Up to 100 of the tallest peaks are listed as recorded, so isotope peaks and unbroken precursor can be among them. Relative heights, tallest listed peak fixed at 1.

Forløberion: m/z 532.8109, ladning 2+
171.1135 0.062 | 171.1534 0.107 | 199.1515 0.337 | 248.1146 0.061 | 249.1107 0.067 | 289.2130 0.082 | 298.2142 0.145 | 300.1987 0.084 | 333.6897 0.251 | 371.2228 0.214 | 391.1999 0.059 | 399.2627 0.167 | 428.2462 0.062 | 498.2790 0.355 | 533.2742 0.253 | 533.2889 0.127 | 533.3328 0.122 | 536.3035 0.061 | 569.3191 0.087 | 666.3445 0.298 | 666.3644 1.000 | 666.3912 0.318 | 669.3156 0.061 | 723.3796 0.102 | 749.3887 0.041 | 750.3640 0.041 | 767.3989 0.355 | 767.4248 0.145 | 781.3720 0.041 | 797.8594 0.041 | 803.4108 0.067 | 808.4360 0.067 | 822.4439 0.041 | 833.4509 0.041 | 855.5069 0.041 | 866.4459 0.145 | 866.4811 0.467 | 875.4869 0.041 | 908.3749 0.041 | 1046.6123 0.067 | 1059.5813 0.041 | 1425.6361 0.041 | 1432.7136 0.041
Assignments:
mz,ion
171.15,a2
199.15,b2
298.21,b3
300.20,int. VVT
333.69,y6^2
399.26,b4
498.28,y4
569.32,y5
666.36,y6
749.39,y7-H2O
750.36,y7-NH3
767.40,y7
866.48,y8
Call: VVVTPAPPER
ID confidence: very strong, 99%
Other candidates: none close
Mods: none
Chemical formula: C48H81N13O14
Calculated monoisotopic mass: 1063.6026 Da
Precursor mass error: +4.4 ppm
Cleavages seen: 5 of 9
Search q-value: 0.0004
Measured neutral mass: 1063.607 Da
Residues the ladder does not order: P7-R10

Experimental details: The study's record names Arabidopsis thaliana and Zea mays. The study compares the proteomes of ER and Golgi membranes isolated by flotation centrifugation from etiolated maize coleoptiles and young Arabidopsis leaves, focusing on cell wall synthesis enzymes. Maize Golgi membranes were further separated by free-flow electrophoresis into fractions to examine how the proteins are distributed across them. The digesting enzyme was trypsin. Note that the instrument was TripleTOF 5600.